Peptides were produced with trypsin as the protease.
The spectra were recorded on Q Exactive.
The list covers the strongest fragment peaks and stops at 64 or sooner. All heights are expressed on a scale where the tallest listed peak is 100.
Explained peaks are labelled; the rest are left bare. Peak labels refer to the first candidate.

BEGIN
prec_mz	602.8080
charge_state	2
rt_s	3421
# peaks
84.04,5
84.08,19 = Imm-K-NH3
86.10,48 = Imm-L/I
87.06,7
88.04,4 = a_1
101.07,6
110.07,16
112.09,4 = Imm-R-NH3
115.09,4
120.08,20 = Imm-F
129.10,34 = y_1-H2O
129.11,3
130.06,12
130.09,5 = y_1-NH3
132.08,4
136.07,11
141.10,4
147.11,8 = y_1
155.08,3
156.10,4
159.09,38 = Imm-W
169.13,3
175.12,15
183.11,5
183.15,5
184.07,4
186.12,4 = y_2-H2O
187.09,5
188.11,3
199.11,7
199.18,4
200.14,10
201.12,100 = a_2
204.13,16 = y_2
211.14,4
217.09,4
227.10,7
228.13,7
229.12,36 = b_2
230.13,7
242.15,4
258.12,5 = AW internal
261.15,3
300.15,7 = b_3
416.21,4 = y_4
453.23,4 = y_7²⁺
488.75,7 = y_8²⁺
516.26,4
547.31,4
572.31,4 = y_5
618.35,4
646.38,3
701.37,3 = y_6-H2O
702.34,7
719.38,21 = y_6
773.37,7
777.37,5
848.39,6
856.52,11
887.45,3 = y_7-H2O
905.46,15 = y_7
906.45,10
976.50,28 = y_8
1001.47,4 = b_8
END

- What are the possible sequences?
  1. DIAWFRPDGK (prob. 0.99)